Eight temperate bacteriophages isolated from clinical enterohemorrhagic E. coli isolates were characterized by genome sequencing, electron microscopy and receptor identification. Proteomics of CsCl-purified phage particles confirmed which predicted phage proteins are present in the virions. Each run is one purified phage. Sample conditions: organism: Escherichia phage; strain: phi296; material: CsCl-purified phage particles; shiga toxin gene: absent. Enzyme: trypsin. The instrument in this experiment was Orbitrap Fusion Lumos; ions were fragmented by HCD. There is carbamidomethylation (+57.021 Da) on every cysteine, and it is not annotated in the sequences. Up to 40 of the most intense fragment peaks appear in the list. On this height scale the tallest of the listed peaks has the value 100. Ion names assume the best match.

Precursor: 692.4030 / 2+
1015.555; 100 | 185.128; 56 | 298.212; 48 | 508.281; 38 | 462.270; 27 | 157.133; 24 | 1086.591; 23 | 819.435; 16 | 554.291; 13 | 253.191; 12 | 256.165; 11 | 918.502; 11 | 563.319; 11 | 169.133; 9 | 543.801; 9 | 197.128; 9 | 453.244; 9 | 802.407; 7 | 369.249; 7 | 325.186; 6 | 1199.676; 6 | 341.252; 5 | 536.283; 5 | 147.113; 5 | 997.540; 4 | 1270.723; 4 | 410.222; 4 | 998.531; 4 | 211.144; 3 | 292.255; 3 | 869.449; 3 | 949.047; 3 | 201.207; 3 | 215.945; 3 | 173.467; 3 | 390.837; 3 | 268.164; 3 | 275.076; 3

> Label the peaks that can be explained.
147.113 y1, 462.270 y4, 563.319 y5, 819.435 y7, 410.222 y7^2+, 918.502 y8, 1015.555 y9, 508.281 y9^2+, 1086.591 y10, 543.801 y10^2+, 1199.676 y11, 1270.723 y12, 185.128 b2, 298.212 b3, 369.249 b4, 802.407 y7-NH3, 997.540 y9-H2O, 998.531 y9-NH3, 157.133 a2, 341.252 a4, 169.133 int(PV-CO), 197.128 int(PV), 256.165 int(ALA), 268.164 int(APV), 325.186 int(PVQ), 453.244 int(PVQQ), 554.291 int(PVQQT)

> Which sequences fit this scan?
IALAPVQQTPAFK, probability 99%

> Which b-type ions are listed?
b2, b3 and b4.

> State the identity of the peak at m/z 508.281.
The peak at m/z 508.281 comes from y9^2+, that is, the last 9 residues (PVQQTPAFK), charge 2+.

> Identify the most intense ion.
Peak m/z 1015.555 -> y9: the last 9 residues (PVQQTPAFK), charge 1+.